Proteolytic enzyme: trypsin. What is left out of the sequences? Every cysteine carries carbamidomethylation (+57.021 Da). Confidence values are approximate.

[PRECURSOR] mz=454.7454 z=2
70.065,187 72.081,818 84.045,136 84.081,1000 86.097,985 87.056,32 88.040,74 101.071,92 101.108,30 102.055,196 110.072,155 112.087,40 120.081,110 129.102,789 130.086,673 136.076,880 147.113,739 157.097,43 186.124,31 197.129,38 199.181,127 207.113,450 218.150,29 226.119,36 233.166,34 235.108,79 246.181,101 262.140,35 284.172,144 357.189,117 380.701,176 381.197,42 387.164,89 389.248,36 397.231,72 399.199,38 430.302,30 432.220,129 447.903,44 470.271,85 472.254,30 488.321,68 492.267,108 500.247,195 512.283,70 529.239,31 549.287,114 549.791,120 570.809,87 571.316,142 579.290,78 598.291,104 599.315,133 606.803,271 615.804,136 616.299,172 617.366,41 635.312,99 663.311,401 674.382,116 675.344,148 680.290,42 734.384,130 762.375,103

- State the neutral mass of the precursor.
  Multiplying (m/z − 1.00728) by 2 gives a neutral mass of 907.476 Da.

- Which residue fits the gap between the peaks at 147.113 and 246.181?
  Here the gap is 99.068, a match for valine (V) with its residue mass of 99.068.

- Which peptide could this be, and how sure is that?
  DRDLYVK 0.90

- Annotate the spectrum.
  147.113: y1
246.181: y2
397.231: y6++
387.164: b3
500.247: b4
663.311: b5
762.375: b6
129.102: y1-H2O
130.086: y1-NH3
88.040: a1
472.254: a4
635.312: a5
734.384: a6
72.081: immonium V
84.081: immonium K-NH3
86.097: immonium L/I
101.108: immonium K
112.087: immonium R-NH3
136.076: immonium Y

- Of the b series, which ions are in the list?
  b3, b4, b5 and b6.

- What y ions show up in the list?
  y1, y2 and y6.

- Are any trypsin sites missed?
  1 (after R2).